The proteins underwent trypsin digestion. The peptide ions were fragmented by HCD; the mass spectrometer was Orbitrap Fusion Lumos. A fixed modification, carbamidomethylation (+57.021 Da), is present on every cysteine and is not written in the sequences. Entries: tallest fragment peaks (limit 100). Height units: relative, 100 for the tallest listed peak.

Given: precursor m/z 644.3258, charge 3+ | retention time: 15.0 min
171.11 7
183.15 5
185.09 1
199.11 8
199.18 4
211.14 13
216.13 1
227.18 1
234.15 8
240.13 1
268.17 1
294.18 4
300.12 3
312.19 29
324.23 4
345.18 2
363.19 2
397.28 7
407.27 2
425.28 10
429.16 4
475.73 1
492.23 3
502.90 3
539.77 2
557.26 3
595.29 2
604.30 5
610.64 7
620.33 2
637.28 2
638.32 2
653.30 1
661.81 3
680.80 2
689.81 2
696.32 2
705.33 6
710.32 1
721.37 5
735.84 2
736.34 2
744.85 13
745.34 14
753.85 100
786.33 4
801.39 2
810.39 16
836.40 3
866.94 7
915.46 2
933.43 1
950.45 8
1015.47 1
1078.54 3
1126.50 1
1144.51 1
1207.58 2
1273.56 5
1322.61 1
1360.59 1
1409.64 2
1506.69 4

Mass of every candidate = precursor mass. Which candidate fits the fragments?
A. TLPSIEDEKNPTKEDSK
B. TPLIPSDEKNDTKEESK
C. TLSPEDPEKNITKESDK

B = TPLIPSDEKNDTKEESK. Matches (b and y ions) = 4 for A, 24 for B and 1 for C.

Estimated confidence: confident, 99%
Assigned peaks: 171.11 a2+; 183.15 internal PL-CO; 185.09 internal PS; 199.11 b2+; 199.18 internal LI-CO; 211.14 internal PL; 216.13 y2-H2O+; 227.18 internal LI; 234.15 y2+; 294.18 b3-H2O+; 300.12 internal PSD; 312.19 b3+; 324.23 internal PLI; 345.18 y3-H2O+; 363.19 y3+; 397.28 a4+; 407.27 b4-H2O+; 425.28 b4+; 429.16 internal PSDE; 475.73 y8++; 492.23 y4+; 539.77 y9++; 557.26 internal PSDEK; 595.29 y10-H2O++; 604.30 y10++; 610.64 y16+++; 620.33 y5+; 638.32 p-H2O+++; 653.30 y11-NH3++; 661.81 y11++; 696.32 y12-H2O++; 705.33 y12++; 721.37 y6+; 744.85 y13-H2O++; 745.34 y13-NH3++; 753.85 y13++; 801.39 y14-H2O++; 810.39 y14++; 836.40 y7+; 866.94 y15++; 915.46 y16++; 933.43 y8-NH3+; 950.45 y8+; 1078.54 y9+; 1207.58 y10+; 1322.61 y11+; 1409.64 y12+; 1506.69 y13+